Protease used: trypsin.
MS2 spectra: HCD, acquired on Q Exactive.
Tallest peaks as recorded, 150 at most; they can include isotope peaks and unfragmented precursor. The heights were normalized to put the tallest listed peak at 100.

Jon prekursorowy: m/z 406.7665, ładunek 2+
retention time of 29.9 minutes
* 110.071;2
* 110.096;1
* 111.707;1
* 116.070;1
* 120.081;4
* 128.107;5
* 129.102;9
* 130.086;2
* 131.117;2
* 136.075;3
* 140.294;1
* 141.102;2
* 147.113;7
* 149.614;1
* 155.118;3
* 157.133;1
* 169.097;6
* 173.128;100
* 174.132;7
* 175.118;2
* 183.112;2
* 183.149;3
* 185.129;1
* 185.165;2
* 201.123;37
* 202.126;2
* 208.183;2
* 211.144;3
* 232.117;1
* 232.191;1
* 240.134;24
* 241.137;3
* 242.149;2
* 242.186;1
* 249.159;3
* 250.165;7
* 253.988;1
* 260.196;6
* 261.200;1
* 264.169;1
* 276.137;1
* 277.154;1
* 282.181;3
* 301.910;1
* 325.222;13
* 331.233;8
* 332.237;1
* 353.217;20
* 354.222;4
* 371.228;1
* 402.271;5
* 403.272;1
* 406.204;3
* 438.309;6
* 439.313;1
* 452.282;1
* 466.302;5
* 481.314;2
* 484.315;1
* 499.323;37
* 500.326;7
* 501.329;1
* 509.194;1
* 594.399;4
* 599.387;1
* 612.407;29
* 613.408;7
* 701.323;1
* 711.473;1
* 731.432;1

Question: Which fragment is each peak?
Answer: y1-H2O (129.102) | y1-NH3 (130.086) | internal PA-CO (141.102) | y1 (147.113) | internal AL-CO (157.133) | internal PA (169.097) | a2 (173.128) | a2 isotope (174.132) | b2-H2O (183.112) | internal LP-CO (183.149) | internal AL (185.129) | b2 (201.123) | b2 isotope (202.126) | internal LP (211.144) | internal PAA (240.134) | internal PAA isotope (241.137) | y2-H2O (242.186) | y5++ (250.165) | y2 (260.196) | y2 isotope (261.200) | internal LPA (282.181) | y3 (331.233) | y3 isotope (332.237) | internal LPAA (353.217) | internal LPAA isotope (354.222) | y4 (402.271) | y4 isotope (403.272) | y5 (499.323) | y5 isotope (500.326) | y5 2nd isotope (501.329) | y6 (612.407) | y6 isotope (613.408) | y7 (711.473)

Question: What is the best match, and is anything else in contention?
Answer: {"TVLPAALK": "99%"}

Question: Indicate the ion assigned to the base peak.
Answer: m/z 173.128 represents a2, namely the first 2 residues (TV), charge 1+, minus CO.

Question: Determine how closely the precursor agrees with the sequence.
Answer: The theoretical m/z is 406.7656, which gives an error of +2.1 ppm.

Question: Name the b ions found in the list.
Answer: b2.